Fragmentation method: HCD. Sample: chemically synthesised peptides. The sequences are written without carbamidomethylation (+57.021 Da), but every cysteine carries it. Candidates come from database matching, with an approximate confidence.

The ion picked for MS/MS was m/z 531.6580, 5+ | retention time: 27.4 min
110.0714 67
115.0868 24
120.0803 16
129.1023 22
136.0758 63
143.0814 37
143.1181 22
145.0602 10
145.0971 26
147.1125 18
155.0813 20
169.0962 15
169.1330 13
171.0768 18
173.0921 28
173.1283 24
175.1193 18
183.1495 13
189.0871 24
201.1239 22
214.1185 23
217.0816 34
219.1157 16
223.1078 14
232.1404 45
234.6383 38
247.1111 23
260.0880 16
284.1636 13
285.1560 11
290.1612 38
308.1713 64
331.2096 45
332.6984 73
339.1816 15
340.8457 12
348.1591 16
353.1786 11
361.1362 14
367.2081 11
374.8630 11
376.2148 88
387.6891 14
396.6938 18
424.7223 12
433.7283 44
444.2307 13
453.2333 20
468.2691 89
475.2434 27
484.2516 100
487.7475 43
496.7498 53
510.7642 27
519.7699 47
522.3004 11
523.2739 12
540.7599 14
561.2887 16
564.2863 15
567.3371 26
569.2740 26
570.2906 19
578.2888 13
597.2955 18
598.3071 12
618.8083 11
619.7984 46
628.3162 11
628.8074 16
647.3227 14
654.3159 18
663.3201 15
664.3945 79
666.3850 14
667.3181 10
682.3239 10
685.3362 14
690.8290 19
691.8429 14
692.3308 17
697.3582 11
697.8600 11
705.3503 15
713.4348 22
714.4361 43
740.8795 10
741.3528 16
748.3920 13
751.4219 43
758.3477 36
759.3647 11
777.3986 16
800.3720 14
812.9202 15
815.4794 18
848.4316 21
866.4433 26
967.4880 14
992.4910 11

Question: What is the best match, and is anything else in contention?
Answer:
#1 GIHPYHSLSYTSGDTATDSPVHVGR: 99%

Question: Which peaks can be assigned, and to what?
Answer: [(110.0714, "immonium H"), (136.0758, "immonium Y"), (143.1181, "a2"), (145.0602, "int(SG)"), (145.0971, "int(TA-CO)"), (155.0813, "int(TA-H2O)"), (171.0768, "int(TS-H2O)"), (173.0921, "int(TA)"), (173.1283, "int(SL-CO)"), (175.1193, "y1"), (189.0871, "int(TS)"), (201.1239, "int(SL)"), (217.0816, "int(DT)"), (232.1404, "y2"), (234.6383, "y4^2"), (260.0880, "int(SGD)"), (290.1612, "b3-H2O"), (308.1713, "b3"), (331.2096, "y3"), (332.6984, "y6^2"), (353.1786, "b6^2"), (361.1362, "int(TSGD)"), (367.2081, "y7-H2O^2"), (376.2148, "y7^2"), (387.6891, "b7-H2O^2"), (396.6938, "b7^2"), (424.7223, "y8-H2O^2"), (433.7283, "y8^2"), (444.2307, "b8-H2O^2"), (453.2333, "b8^2"), (468.2691, "y4"), (475.2434, "y9-H2O^2"), (484.2516, "y9^2"), (487.7475, "b9-H2O^2"), (496.7498, "b9^2"), (510.7642, "y10-H2O^2"), (519.7699, "y10^2"), (561.2887, "y11-H2O^2"), (567.3371, "y5"), (569.2740, "b10-H2O^2"), (570.2906, "y11^2"), (578.2888, "b10^2"), (618.8083, "y12-H2O^2"), (619.7984, "b11-H2O^2"), (628.8074, "b11^2"), (663.3201, "b12-H2O^2"), (664.3945, "y6"), (685.3362, "int(PYHSLS)"), (690.8290, "y14-H2O^2"), (705.3503, "b6"), (741.3528, "y15-H2O^2"), (751.4219, "y7"), (758.3477, "b14^2"), (848.4316, "y8-H2O"), (866.4433, "y8"), (967.4880, "y9"), (992.4910, "b9")]

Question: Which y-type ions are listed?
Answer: y1, y2, y3, y4, y5, y6, y7, y8, y9, y10 and y11.

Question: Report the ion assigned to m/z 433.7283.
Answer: The ion y8^2 accounts for m/z 433.7283: the last 8 residues (DSPVHVGR), charge 2+.